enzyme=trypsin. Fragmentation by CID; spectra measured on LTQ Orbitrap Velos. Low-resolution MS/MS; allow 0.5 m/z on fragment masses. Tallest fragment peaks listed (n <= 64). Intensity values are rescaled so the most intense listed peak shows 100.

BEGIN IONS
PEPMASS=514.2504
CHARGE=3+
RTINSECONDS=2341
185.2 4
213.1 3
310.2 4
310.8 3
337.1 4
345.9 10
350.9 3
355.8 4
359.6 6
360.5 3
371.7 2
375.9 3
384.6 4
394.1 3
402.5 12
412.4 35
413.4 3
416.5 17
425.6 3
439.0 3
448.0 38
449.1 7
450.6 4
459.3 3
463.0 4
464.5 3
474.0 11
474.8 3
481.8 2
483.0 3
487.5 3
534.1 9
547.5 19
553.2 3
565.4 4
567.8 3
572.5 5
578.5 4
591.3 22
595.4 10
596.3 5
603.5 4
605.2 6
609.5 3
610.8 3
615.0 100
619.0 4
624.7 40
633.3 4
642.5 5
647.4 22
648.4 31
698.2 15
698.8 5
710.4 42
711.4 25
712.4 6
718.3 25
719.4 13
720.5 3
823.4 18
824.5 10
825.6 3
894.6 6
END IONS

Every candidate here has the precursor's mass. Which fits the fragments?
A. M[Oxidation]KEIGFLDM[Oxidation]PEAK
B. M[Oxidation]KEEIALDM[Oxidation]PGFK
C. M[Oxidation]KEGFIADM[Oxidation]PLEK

B fits best.

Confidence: high, 99%
Annotation:
355.8,y6²⁺
412.4,y7²⁺
416.5,b7²⁺
448.0,y8²⁺
474.0,b8²⁺
534.1,b4
547.5,b9²⁺
595.4,y5
596.3,y5 M+1
624.7,b11²⁺
633.3,y11²⁺
647.4,b5
698.2,b12²⁺
710.4,y6
711.4,y6 M+1
718.3,b6
719.4,b6 M+1
823.4,y7
824.5,y7 M+1
894.6,y8